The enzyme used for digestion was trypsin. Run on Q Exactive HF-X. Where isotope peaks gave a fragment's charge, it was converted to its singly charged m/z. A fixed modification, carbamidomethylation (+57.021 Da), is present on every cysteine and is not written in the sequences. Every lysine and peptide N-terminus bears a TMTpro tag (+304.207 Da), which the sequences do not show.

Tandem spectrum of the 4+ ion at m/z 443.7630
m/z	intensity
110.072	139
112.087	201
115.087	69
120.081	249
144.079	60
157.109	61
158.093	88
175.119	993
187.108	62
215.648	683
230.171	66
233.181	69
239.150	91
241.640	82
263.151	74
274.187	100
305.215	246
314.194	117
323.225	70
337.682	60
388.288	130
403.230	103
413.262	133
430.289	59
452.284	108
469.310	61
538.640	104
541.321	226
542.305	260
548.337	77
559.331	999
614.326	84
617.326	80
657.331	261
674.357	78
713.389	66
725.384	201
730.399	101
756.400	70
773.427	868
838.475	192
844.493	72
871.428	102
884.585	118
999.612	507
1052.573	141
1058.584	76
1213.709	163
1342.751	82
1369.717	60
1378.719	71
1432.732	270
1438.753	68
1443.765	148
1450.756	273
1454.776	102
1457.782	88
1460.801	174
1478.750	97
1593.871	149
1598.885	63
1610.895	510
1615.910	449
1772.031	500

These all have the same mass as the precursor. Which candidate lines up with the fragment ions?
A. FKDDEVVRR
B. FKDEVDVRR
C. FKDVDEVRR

FKDVDEVRR, option C. The b and y ions that match come to 8 for A, 8 for B and 12 for C.

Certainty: 99%
Assignments:
mz,ion
112.087,Imm-R-NH3
120.081,Imm-F
157.109,y1-H2O
158.093,y1-NH3
175.119,y1
215.648,y3²⁺
305.215,whole tag
314.194,y2-NH3
337.682,y5²⁺
413.262,y3-NH3
430.289,y3
452.284,b1
541.321,y4-H2O
542.305,y4-NH3
548.337,KD internal
559.331,y4
657.331,y5-NH3
674.357,y5
756.400,y6-NH3
773.427,y6
871.428,y7-NH3
884.585,b2
999.612,b3
1213.709,b5
1342.751,b6
1772.031,p